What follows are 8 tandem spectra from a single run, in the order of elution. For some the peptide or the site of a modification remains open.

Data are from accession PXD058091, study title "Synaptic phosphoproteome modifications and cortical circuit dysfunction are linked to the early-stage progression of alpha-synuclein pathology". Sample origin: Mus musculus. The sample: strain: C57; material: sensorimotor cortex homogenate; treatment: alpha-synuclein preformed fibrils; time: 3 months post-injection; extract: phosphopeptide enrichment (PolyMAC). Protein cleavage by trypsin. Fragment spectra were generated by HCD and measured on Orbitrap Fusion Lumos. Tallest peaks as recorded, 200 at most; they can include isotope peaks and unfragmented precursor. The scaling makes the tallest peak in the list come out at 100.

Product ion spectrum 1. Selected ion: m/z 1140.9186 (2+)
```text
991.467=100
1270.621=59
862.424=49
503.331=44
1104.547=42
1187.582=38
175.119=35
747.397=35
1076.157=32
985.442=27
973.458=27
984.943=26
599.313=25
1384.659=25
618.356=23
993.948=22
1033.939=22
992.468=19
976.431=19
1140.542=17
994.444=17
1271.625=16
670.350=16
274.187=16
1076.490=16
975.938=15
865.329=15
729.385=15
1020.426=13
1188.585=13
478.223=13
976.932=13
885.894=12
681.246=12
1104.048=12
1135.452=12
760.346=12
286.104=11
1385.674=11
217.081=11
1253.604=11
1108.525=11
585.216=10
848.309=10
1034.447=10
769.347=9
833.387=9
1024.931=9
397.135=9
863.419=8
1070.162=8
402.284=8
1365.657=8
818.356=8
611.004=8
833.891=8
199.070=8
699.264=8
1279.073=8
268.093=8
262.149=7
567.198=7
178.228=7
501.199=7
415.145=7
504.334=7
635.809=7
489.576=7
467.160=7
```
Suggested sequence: ESS(ph)ES(ph)TNTT(ph)IEDEDTKVR (very low); ESSES(ph)T(ph)NTT(ph)IEDEDTKVR (very low); ESS(ph)EST(ph)NTT(ph)IEDEDTKVR (very low); ESS(ph)ES(ph)T(ph)NTTIEDEDTKVR (very low)
Observed mass: 2279.823 Da
What each peak is for the first candidate: y1 175.119, b2-H2O 199.070, b2 217.081, y2 274.187, b3-H3PO4 286.104, y3 402.284, b4-H3PO4 415.145, y4 503.331, y4 M+1 504.334, y5 618.356, y6-H2O 729.385, y6 747.397, y7 862.424, y8-H2O 973.458, y8 991.467, y8 M+1 992.468, y9 1104.547, y10-H3PO4 1187.582, y10-H3PO4 M+1 1188.585

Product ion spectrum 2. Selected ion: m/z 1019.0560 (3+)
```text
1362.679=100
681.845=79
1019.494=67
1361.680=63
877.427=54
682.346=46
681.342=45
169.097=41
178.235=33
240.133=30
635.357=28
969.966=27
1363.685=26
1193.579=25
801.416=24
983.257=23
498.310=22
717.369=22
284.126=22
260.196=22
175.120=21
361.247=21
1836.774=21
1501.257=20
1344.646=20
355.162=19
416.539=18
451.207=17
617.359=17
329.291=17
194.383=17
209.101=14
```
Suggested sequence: T(ph)QSDDS(ph)GDDDEEPAAPADNSELHHTLK at M+1 (low); T(ph)QS(ph)DDSGDDDEEPAAPADNSELHHTLK at M+1 (very low); TQS(ph)DDS(ph)GDDDEEPAAPADNSELHHTLK at M+1 (very low)
Protein's organism: Mus musculus
Observed mass: 3054.146 Da (M+1 peak)
What each peak is for the first candidate: int(PAA) 240.133, y2 260.196, int(PAD) 284.126, int(APAD) 355.162, y3 361.247, y4 498.310, y5-H2O 617.359, y5 635.357, y12++ 681.342, y12++ M+1 681.845, y12++ M+2 682.346, b9-H3PO4 983.257, y10 1193.579, y12-NH3 1344.646, y12 1361.680, y12 M+1 1362.679, y12 M+2 1363.685

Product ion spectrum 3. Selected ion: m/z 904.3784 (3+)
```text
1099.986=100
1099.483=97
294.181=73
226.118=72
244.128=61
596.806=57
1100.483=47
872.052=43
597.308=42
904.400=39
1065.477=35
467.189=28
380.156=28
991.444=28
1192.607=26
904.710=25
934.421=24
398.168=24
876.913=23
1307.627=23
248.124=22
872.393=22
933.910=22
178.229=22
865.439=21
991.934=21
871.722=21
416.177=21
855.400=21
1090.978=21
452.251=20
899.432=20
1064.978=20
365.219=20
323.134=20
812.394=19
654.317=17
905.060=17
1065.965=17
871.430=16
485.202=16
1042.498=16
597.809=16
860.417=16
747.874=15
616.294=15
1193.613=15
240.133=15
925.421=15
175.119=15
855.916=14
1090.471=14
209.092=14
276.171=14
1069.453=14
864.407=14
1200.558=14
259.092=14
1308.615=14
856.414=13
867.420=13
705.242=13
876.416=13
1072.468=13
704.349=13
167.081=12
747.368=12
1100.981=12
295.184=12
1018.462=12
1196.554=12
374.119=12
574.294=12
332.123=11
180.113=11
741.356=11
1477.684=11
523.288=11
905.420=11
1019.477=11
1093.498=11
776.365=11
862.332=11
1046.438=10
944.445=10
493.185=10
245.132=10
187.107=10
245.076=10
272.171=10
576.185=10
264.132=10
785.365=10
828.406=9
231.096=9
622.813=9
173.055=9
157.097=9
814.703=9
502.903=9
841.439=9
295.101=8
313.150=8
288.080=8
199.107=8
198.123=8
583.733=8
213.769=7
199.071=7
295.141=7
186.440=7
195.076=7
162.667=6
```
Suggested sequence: GDDKS(ph)FDDEESVDGNRPSSAASAFK (high)
Intensity explained: 45%
Bond coverage: 14 of 24
Protein's organism: Mus musculus
Observed mass: 2710.113 Da
What each peak is: b2 173.055, y2-H2O 276.171, b3 288.080, y2 294.181, y2 M+1 295.184, y3 365.219, int(DEE) 374.119, b4-H2O 398.168, b4 416.177, y4 452.251, b5-H3PO4 485.202, y5 523.288, y12++ 596.806, y12++ M+1 597.308, y12++ M+2 597.809, y13++ 654.317, y15++ 747.368, y15++ M+1 747.874, y9 865.439, prec-H3PO4+++ 871.722, prec-H3PO4+++ M+1 872.052, prec-H3PO4+++ M+2 872.393, y17++ 876.416, y17++ M+1 876.913, y18-NH3++ 925.421, y19++ 991.444, y20++ 1064.978, y20++ M+1 1065.477, y21-H3PO4++ 1099.483, y21-H3PO4++ M+1 1099.986, y21-H3PO4++ M+2 1100.483, y21-H3PO4++ M+3 1100.981, y12 1192.607, y12 M+1 1193.613, y13 1307.627

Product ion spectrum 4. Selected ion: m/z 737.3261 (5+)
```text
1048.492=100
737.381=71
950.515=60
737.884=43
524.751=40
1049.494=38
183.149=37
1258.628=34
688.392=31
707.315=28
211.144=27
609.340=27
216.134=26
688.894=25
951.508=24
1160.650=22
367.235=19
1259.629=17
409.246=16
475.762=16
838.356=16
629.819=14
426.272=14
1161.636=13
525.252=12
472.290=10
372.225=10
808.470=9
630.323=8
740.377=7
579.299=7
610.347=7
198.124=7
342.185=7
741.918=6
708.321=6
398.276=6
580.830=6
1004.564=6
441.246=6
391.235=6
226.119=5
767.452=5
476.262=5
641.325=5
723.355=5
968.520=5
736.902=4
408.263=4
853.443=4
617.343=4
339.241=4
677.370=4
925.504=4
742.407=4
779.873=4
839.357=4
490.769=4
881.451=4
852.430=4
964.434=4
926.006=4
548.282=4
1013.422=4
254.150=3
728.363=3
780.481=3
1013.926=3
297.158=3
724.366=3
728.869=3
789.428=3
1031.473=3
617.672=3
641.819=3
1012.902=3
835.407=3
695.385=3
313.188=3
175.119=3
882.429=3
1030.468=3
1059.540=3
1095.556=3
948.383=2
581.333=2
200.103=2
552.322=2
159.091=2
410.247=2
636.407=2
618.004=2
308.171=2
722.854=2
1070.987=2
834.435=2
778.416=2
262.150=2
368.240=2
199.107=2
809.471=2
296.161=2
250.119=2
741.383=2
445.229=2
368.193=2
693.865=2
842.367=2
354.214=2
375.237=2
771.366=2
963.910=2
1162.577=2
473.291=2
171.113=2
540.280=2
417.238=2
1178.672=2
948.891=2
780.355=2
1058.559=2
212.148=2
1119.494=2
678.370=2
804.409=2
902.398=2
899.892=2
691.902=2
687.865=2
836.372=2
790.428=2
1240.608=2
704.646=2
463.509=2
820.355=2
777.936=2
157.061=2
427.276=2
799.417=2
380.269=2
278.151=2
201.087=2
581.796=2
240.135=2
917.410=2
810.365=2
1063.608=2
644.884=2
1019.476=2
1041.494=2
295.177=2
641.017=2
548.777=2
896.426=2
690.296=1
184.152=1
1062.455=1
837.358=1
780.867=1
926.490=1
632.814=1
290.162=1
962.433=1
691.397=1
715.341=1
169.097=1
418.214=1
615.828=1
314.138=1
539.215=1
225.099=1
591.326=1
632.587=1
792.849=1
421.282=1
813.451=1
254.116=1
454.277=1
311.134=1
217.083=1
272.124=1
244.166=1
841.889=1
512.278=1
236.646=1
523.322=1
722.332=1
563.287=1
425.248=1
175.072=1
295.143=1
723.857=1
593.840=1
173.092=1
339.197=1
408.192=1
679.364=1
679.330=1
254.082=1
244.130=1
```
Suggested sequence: IGHHS(ph)TSDDSSAYRSVDEVNYWDKQDHPISR at M+1 (very low); IGHHSTS(ph)DDSSAYRSVDEVNYWDKQDHPISR at M+1 (very low); IGHHSTSDDSSAY(ph)RSVDEVNYWDKQDHPISR at M+1 (very low); IGHHST(ph)SDDSSAYRSVDEVNYWDKQDHPISR at M+1 (very low)
Observed mass: 3681.594 Da (M+1 peak)
What each peak is for the first candidate: W immonium 159.091, b2 171.113, y1 175.119, y4++ 236.646, y2 262.150, b3-H2O 290.162, b3 308.171, y3 375.237, a4 417.238, y7-NH3++ 418.214, b4 445.229, y4-H2O 454.277, y4 472.290, y4 M+1 473.291, y8++ 490.769, y9++ 548.282, y5-H2O 591.326, y5 609.340, y5 M+1 610.347, b17+++ 632.587, y10-NH3++ 632.814, y10++ 641.325, y11++ 722.854, y11++ M+1 723.355, y11++ M+2 723.857, y12-NH3++ 771.366, y12++ 779.873, y7-H2O 834.435, y7-NH3 835.407, b16-H3PO4++ 841.889, y7 852.430, b17++ 948.383, b17++ M+1 948.891, b18-H3PO4++ 963.910, b18++ 1012.902, b19++ 1062.455, y9 1095.556

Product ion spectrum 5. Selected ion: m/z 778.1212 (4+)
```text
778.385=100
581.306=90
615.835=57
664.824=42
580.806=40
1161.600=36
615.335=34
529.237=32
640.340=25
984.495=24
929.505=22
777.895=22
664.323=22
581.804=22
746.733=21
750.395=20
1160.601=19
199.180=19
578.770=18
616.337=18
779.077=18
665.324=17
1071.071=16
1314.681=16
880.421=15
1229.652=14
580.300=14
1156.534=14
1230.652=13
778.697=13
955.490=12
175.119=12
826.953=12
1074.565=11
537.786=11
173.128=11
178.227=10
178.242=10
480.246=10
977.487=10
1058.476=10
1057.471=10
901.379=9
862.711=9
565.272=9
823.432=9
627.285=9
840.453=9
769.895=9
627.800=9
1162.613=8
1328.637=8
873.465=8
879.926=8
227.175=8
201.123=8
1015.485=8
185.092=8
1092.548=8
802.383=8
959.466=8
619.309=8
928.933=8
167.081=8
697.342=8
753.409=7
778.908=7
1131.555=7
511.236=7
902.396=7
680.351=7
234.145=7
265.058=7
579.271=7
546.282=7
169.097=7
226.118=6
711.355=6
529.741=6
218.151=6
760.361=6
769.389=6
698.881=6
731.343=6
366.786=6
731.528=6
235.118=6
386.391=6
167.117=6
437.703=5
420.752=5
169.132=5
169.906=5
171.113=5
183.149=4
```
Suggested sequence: IWRRSY(ph)DVPPPPMEPDHPFYSNISK at M+1 (low)
Observed mass: 3108.456 Da (M+1 peak)
What each peak is: y2 234.145, b7++ 529.237, b7++ M+1 529.741, b8++ 578.770, b8++ M+1 579.271, y15++ 879.926, y15++ M+1 880.421, y8 955.490, b7 1057.471, b7 M+1 1058.476, y9 1092.548, b8 1156.534

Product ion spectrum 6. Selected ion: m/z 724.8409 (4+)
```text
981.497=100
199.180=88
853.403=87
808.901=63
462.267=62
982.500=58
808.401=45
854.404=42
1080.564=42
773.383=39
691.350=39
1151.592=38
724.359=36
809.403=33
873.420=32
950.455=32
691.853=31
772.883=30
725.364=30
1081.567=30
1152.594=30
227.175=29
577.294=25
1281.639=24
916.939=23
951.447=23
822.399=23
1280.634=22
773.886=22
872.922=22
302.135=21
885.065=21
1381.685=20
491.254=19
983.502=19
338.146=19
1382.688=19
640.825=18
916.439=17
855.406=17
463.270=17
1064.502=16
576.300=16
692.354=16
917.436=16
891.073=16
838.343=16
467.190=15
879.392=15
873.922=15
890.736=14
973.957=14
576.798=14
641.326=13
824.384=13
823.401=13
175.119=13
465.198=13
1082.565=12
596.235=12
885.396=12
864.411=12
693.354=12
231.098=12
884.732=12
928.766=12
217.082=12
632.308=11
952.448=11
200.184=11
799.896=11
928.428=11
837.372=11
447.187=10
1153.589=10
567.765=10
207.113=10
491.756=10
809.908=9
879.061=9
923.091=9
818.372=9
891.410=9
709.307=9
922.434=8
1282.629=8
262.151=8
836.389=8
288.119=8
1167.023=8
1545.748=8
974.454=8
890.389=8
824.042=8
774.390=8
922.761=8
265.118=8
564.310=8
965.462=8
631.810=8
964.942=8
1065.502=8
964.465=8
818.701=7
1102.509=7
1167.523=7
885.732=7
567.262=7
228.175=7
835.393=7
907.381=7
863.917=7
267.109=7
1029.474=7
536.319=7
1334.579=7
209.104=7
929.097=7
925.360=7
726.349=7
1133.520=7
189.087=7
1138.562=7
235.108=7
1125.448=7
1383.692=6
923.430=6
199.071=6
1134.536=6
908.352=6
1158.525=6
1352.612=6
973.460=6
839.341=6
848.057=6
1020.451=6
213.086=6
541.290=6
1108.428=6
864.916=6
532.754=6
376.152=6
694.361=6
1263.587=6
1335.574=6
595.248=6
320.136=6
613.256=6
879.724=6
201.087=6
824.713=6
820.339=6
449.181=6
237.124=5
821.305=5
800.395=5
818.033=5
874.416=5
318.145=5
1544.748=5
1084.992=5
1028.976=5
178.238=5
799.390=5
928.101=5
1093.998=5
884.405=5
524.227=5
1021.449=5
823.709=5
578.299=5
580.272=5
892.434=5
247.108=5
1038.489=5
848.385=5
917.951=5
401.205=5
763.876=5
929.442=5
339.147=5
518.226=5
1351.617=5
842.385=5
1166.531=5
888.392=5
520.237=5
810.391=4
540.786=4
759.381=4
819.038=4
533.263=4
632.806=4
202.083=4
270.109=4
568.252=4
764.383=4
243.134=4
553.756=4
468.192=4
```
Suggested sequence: LLEAHEEQNSEAYTEAVKEFDSISR at M+1 (low); LLEAHEEQN(deam)SEAYTEAVKEFDSISR (very low)
Observed mass: 2895.334 Da (M+1 peak)
What each peak is for the first candidate: y1 175.119, int(SE-CO) 189.087, int(SE-H2O) 199.071, a2 199.180, a2 M+1 200.184, int(EA) 201.087, int(NS) 202.083, int(AY-CO) 207.113, int(AH) 209.104, int(TE-H2O) 213.086, int(SE) 217.082, b2 227.175, int(TE) 231.098, int(AY) 235.108, int(YT-CO) 237.124, int(LE) 243.134, int(YT-H2O) 247.108, y2 262.151, int(YT) 265.118, int(HE) 267.109, int(SEA-H2O) 270.109, int(SEA) 288.119, int(TEA) 302.135, int(EAH-H2O) 320.136, int(EAH) 338.146, int(EAH) M+1 339.147, int(TEAV) 401.205, y4 462.267, y4 M+1 463.270, int(EAYT) 465.198, int(EAHE) 467.190, int(EAHE) M+1 468.192, y8++ 491.254, y8++ M+1 491.756, int(KEFD) 520.237, b9++ 532.754, a5 536.319, y9++ 540.786, y9++ M+1 541.290, b5 564.310, b10-H2O++ 567.262, b10-H2O++ M+1 567.765, y10++ 576.300, y10++ M+1 576.798, y5 577.294, y5 M+1 578.299, y11-NH3++ 632.308, y11-NH3++ M+1 632.806, y11++ 640.825, y11++ M+1 641.326, y12++ 691.350, y12++ M+1 691.853, y12++ M+2 692.354, y13-H2O++ 763.876, y13-H2O++ M+1 764.383, y13++ 772.883, y13++ M+1 773.383, y13++ M+2 773.886, y13++ M+3 774.390, y14-H2O++ 799.390, y14-NH3++ 799.896, y14-NH3++ M+1 800.395, y14++ 808.401, y14++ M+1 808.901, y14++ M+2 809.403, y14++ M+3 809.908, b7 822.399, b7 M+1 823.401, y21+++ 823.709, y21+++ M+1 824.042, y7-H2O 835.393, y7-H2O M+1 836.389, y7 853.403, y7 M+1 854.404, y7 M+2 855.406, y15-H2O++ 863.917, y15-NH3++ 864.411, y15-NH3++ M+1 864.916, y15++ 872.922, y15++ M+1 873.420, y15++ M+2 873.922, y15++ M+3 874.416, y16++ 916.439, y16++ M+1 916.939, y16++ M+2 917.436, y24+++ 928.101, y24+++ M+1 928.428, y24+++ M+2 928.766, y24+++ M+3 929.097, b8 950.455, y8-NH3 964.465, y17-NH3++ 964.942, y8-NH3 M+1 965.462, y17++ 973.460, y17++ M+1 973.957, y17++ M+2 974.454, y8 981.497, y8 M+1 982.500, y8 M+2 983.502, y18-NH3++ 1028.976, y18-NH3++ M+1 1029.474, b9 1064.502, b9 M+1 1065.502, y9 1080.564, y9 M+1 1081.567, y9 M+2 1082.565, b10-H2O 1133.520, y10 1151.592, y10 M+1 1152.594, y10 M+2 1153.589, y20++ 1166.531, y20++ M+1 1167.023, y20++ M+2 1167.523, y11 1280.634, y11 M+1 1281.639, b12-NH3 1334.579, b12-NH3 M+1 1335.574, b12 1351.617, b24-NH3++ 1352.612, y12 1381.685, y12 M+1 1382.688, y12 M+2 1383.692, y13 1544.748, y13 M+1 1545.748

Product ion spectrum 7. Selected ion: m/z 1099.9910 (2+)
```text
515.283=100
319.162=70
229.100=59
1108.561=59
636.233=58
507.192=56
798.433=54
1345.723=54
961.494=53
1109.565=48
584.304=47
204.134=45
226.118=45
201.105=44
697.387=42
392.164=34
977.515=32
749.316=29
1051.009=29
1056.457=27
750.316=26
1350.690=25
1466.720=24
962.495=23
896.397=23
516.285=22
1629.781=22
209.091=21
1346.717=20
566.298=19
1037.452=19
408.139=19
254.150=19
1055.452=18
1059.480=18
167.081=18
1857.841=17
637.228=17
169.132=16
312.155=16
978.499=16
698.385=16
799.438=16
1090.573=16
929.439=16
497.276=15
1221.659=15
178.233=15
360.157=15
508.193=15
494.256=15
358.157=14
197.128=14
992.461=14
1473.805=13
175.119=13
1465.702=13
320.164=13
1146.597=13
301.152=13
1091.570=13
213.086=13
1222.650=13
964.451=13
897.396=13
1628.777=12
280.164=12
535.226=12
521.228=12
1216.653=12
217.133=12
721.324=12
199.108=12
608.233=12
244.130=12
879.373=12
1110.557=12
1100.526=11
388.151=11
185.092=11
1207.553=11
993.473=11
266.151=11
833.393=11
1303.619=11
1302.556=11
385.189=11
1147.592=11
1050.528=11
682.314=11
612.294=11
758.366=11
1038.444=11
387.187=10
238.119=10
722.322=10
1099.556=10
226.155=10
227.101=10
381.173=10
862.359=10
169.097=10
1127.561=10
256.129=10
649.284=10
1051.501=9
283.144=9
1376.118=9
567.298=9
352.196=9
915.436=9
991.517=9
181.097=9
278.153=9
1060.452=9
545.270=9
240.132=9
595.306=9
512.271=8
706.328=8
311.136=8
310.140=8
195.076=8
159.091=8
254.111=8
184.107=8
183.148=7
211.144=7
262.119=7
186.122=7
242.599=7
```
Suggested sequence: DKPMYDEIFYTLS(ph)PVDGK at M+1 (high)
Intensity explained: 48%
Bond coverage: 6 of 17
Protein's organism: Mus musculus
Observed mass: 2197.967 Da (M+1 peak)
What each peak is: y2-H2O 186.122, y2 204.134, b2-H2O 226.118, b2-NH3 227.101, b2 244.130, y3-H2O 301.152, int(PVD) 312.155, y3 319.162, y3 M+1 320.164, int(PMY) 392.164, int(YDE) 408.139, y5-H2O 497.276, int(PMYD) 507.192, int(PMYD) M+1 508.193, y5 515.283, y5 M+1 516.285, y9-H2O++ 521.228, y6-H3PO4 584.304, int(PMYDE) 636.233, y7-H3PO4 697.387, y7-H3PO4 M+1 698.385, int(PMYDEI) 749.316, int(PMYDEI) M+1 750.316, y8-H3PO4 798.433, y8-H3PO4 M+1 799.438, y8-NH3 879.373, y8 896.397, y8 M+1 897.396, y9-H3PO4 961.494, y9-H3PO4 M+1 962.495, y9 1059.480, y10-H3PO4 1108.561, y10-H3PO4 M+1 1109.565, y11-H3PO4 1221.659, b10 1302.556, y12-H3PO4 1350.690, y13-H3PO4 1465.702, y14-H3PO4 1628.777, y14-H3PO4 M+1 1629.781

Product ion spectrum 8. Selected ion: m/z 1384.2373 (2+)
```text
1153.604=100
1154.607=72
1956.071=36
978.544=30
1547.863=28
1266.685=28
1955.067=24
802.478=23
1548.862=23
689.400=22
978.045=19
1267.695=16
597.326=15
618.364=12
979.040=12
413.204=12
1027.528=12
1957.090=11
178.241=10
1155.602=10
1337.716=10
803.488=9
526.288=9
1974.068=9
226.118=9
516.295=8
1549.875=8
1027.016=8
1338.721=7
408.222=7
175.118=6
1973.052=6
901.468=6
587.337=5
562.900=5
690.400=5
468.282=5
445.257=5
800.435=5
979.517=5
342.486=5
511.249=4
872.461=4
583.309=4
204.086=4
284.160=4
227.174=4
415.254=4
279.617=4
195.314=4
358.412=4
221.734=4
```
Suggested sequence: ETSLLAVPGALS(ph)PLAIPNAAAAAAAAAAGR at M+1 (fairly high)
Intensity explained: 75%
Bond coverage: 10 of 29
Protein's organism: Mus musculus
Observed mass: 2766.460 Da (M+1 peak)
What each peak is: y1 175.118, int(PGA) 226.118, int(LL) 227.174, b4-H2O 413.204, int(TSLL) 415.254, y5 445.257, y6 516.295, b5-H2O 526.288, y7 587.337, b6-H2O 597.326, y10 800.435, y23-H3PO4++ 978.045, y23-H3PO4++ M+1 978.544, y23-H3PO4++ M+2 979.040, y23++ 1027.016, y14 1153.604, y14 M+1 1154.607, y14 M+2 1155.602, y15 1266.685, y15 M+1 1267.695, y16 1337.716, y16 M+1 1338.721, y18 1547.863, y18 M+1 1548.862, y18 M+2 1549.875, y23-H3PO4 1955.067, y23-H3PO4 M+1 1956.071, y23-H3PO4 M+2 1957.090